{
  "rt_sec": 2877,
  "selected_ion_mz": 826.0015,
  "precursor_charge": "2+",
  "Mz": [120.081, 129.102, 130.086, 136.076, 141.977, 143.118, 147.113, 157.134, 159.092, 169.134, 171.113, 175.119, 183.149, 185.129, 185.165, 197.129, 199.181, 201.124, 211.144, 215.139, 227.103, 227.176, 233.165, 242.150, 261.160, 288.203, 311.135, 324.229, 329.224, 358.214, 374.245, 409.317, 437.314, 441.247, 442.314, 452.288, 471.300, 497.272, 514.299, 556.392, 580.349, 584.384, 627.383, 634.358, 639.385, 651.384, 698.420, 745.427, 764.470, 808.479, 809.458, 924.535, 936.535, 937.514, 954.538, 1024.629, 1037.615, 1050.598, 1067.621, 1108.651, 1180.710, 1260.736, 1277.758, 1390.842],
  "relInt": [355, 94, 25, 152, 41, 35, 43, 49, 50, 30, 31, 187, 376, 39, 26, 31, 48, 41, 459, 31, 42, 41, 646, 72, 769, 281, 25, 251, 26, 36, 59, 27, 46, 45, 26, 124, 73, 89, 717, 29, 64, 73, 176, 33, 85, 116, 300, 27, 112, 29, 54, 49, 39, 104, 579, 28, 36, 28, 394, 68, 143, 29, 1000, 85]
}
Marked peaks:
175.12,y1
288.20,y2
514.30,y4
627.38,y5
698.42,y6
954.54,y8
1067.62,y9
1180.71,y10
1277.76,y11
639.39,y11(2+)
1390.84,y12
261.16,b2
374.25,b3
471.30,b4
584.38,b5
1024.63,b9
497.27,y4-NH3
809.46,y7-NH3
936.54,y8-H2O
937.51,y8-NH3
1050.60,y9-NH3
1260.74,y11-NH3
233.17,a2
157.13,internal AI-CO
183.15,internal LP-CO
185.13,internal AI
199.18,internal LL-CO
211.14,internal LP
227.10,internal PE
227.18,internal LL
242.15,internal LQ
324.23,internal LPL
358.21,internal FLP
437.31,internal LPLL
441.25,internal LQQA
452.29,internal PLLQ
580.35,internal PLLQQ
651.38,internal PLLQQA
120.08,F immonium
First choice: IFLPLLQQAIPEIR
Reliability: 99%
Other contenders: nothing close
Molecular formula: C79H131N19O19 | Calculated monoisotopic mass: 1649.9869 Da | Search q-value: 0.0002 | Order taken from the database: I1-F2, P11-E12

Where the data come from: The peptides result from digestion with trypsin. MS instrument: Q Exactive HF | fragmentation: HCD.